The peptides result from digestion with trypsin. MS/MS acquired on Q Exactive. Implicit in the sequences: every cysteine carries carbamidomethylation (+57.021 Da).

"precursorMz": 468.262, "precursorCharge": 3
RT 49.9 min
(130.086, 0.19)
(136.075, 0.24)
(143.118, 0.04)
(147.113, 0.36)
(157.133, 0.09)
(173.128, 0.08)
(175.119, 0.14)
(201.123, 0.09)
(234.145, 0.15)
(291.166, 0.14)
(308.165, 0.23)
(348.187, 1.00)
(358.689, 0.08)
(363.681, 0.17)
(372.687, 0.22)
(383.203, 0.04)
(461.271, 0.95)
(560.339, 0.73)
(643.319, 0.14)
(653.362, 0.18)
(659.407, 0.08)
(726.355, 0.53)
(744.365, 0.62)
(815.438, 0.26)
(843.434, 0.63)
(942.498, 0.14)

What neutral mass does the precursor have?
1401.764 Da, found by subtracting 1.00728 from the m/z and multiplying the difference by 3.

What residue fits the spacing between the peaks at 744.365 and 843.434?
With a residue mass of 99.068, valine (V) matches the gap of 99.069.

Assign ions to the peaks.
130.086 [y1-17] | 136.075 [immonium Y] | 147.113 [y1] | 173.128 [int TV-28] | 201.123 [int TV] | 234.145 [y2] | 291.166 [y3] | 348.187 [y4] | 363.681 [b6-18^2] | 372.687 [b6^2] | 383.203 [b3] | 461.271 [y5] | 560.339 [y6] | 643.319 [b5] | 653.362 [y12^2] | 659.407 [y7] | 726.355 [b6-18] | 744.365 [b6] | 815.438 [a7] | 843.434 [b7] | 942.498 [b8]

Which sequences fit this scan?
PERPYTVVLGGSK
Confidence: 99%

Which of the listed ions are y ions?
y1, y2, y3, y4, y5, y6, y7 and y12.

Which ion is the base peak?
Ion y4 is the peak at m/z 348.187: the last 4 residues (GGSK), charge 1+.

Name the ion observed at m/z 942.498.
The ion b8 accounts for m/z 942.498: the first 8 residues (PERPYTVV), charge 1+.

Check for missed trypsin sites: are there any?
Missed sites: 0.